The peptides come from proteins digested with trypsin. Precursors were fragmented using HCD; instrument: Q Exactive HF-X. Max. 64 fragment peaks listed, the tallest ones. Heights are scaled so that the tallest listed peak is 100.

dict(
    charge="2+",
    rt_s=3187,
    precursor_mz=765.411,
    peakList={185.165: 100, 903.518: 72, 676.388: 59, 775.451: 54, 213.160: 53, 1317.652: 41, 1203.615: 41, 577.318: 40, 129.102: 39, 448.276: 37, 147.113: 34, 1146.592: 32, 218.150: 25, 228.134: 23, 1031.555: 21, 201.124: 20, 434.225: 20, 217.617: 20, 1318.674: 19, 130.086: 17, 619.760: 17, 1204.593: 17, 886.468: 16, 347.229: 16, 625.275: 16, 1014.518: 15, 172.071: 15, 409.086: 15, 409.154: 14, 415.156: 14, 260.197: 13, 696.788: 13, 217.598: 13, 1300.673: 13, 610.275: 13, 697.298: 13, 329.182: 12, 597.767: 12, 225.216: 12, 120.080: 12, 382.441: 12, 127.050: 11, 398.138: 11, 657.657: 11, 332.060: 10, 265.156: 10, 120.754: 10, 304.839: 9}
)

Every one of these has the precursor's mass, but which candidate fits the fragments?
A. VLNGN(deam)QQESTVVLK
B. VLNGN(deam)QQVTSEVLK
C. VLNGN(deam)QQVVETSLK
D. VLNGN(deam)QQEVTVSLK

C. b and y ions matched to peaks: 9 for A, 10 for B, 13 for C and 10 for D.

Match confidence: 0.90
Fragment assignments: 129.102 is y1-H2O, 130.086 is y1-NH3, 147.113 is y1, 172.071 is int NG, 185.165 is a2, 201.124 is int SL, 213.160 is b2, 228.134 is int LN, 260.197 is y2, 347.229 is y3, 415.156 is int NGN(deam)Q, 448.276 is y4, 577.318 is y5, 610.275 is b6-NH3, 676.388 is y6, 775.451 is y7, 903.518 is y8, 1031.555 is y9, 1146.592 is y10, 1203.615 is y11, 1317.652 is y12